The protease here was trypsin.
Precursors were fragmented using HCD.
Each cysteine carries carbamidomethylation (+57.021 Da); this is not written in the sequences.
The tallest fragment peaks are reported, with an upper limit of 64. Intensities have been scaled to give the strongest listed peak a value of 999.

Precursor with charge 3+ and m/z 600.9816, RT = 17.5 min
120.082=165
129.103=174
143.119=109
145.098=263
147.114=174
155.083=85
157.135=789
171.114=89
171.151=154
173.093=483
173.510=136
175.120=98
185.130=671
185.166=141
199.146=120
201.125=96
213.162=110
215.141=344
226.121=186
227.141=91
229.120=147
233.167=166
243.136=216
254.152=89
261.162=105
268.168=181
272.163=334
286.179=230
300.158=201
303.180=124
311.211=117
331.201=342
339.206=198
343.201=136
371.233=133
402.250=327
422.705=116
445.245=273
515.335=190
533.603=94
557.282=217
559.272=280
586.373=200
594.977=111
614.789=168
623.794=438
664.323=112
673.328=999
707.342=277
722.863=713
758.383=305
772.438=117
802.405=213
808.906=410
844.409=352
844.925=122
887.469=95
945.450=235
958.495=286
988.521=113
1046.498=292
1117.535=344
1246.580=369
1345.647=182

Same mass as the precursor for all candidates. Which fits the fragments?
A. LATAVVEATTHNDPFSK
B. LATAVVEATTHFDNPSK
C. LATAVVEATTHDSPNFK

Which one? B, LATAVVEATTHFDNPSK. b and y ion matches: 17 for A, 19 for B and 17 for C.

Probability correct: 99%
Fragment assignments: imm(F) 120.082, y1-H2O 129.103, int. AV-CO 143.119, int. AT-CO 145.098, y1 147.114, int. AT-H2O 155.083, a2 157.135, int. AV 171.114, int. VV-CO 171.151, int. AT 173.093, b2 185.130, int. VV 199.146, int. VE-CO 201.125, int. VE 229.120, int. TAV-H2O 254.152, b3-H2O 268.168, int. TAV 272.163, b3 286.179, int. VEA 300.158, y3 331.201, b4-H2O 339.206, int. ATAV 343.201, int. TAVV 371.233, y7^2 422.705, y4 445.245, y10^2 559.272, p-H2O^3 594.977, y11-H2O^2 614.789, y11^2 623.794, y12-H2O^2 664.323, y12^2 673.328, y6 707.342, y13^2 722.863, y14^2 758.383, y15^2 808.906, y7 844.409, y8 945.450, y9 1046.498, y10 1117.535, y11 1246.580, y12 1345.647